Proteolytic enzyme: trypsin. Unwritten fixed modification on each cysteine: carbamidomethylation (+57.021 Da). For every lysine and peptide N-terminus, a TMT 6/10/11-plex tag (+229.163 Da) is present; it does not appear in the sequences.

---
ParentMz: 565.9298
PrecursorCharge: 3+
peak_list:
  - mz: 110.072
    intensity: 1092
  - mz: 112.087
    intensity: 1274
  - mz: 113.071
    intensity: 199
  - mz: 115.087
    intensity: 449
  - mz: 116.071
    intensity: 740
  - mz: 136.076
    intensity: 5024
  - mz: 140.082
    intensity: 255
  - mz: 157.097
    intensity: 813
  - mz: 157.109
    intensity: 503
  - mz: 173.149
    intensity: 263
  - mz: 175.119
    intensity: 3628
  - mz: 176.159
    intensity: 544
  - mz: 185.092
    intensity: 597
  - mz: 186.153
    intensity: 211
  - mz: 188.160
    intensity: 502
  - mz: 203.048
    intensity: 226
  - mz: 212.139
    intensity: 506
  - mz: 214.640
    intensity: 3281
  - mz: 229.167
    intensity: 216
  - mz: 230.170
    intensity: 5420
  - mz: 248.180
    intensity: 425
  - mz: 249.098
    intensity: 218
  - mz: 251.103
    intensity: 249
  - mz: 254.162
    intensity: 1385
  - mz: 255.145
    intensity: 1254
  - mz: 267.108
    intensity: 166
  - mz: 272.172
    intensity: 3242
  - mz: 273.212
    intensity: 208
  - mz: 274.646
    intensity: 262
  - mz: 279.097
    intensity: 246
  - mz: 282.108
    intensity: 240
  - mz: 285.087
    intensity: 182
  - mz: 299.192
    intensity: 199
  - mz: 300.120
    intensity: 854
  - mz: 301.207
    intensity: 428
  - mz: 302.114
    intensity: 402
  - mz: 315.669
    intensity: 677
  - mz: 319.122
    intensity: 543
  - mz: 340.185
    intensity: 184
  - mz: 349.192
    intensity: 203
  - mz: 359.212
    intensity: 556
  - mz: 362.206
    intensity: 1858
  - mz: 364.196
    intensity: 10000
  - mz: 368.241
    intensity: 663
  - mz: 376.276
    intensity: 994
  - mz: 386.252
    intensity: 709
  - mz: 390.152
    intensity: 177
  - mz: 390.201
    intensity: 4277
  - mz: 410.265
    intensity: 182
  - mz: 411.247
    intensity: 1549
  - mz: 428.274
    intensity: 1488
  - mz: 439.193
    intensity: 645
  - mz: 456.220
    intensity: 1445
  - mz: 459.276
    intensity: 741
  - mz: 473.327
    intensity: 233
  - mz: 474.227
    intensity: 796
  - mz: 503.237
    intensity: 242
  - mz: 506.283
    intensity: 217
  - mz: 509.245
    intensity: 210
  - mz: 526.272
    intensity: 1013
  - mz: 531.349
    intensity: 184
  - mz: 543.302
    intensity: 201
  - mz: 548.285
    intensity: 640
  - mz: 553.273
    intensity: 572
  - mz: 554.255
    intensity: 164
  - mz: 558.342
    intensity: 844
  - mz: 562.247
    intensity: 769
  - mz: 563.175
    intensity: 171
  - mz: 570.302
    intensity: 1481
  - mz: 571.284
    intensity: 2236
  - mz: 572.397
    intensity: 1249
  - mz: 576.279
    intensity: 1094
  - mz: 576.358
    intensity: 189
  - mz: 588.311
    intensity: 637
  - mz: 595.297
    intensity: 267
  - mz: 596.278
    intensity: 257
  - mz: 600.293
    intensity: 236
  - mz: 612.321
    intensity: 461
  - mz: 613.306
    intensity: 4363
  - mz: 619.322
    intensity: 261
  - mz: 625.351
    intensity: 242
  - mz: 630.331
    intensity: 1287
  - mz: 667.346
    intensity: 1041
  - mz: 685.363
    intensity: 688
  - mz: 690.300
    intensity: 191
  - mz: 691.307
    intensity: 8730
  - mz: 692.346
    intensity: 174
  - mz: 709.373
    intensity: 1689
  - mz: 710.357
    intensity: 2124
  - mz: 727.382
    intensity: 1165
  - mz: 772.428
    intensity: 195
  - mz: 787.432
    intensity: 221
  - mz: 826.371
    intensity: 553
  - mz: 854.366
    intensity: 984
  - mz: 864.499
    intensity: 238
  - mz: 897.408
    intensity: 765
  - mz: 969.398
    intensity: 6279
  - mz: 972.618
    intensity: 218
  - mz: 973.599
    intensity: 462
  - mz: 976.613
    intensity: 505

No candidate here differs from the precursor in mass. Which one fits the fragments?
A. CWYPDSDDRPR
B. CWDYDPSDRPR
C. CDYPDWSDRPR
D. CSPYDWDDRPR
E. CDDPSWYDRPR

Option B. Totals of matched b and y ions: 7 for A, 15 for B, 9 for C, 6 for D and 7 for E.

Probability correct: 99%
Identified fragments: 112.09 [imm. R-NH3]; 136.08 [imm. Y]; 157.10 [PS-CO internal]; 157.11 [y1-H2O]; 175.12 [y1]; 185.09 [PS internal]; 214.64 [y3^2+]; 230.17 [intact tag]; 251.10 [DY-CO internal]; 254.16 [y2-H2O]; 255.15 [y2-NH3]; 272.17 [y2]; 279.10 [DY internal]; 282.11 [DPS-H2O internal]; 300.12 [DPS internal]; 302.11 [WD internal]; 315.67 [y5^2+]; 362.21 [a1]; 364.20 [y6^2+]; 390.20 [b1]; 410.27 [y3-H2O]; 411.25 [y3-NH3]; 428.27 [y3]; 456.22 [PSDR internal]; 503.24 [y8^2+]; 526.27 [y4-NH3]; 543.30 [y4]; 548.29 [a2]; 553.27 [PSDRP internal]; 576.28 [b2]; 612.32 [y5-H2O]; 613.31 [y5-NH3]; 630.33 [y5]; 691.31 [b3]; 709.37 [y6-H2O]; 710.36 [y6-NH3]; 727.38 [y6]; 826.37 [a4]; 854.37 [b4]; 969.40 [b5]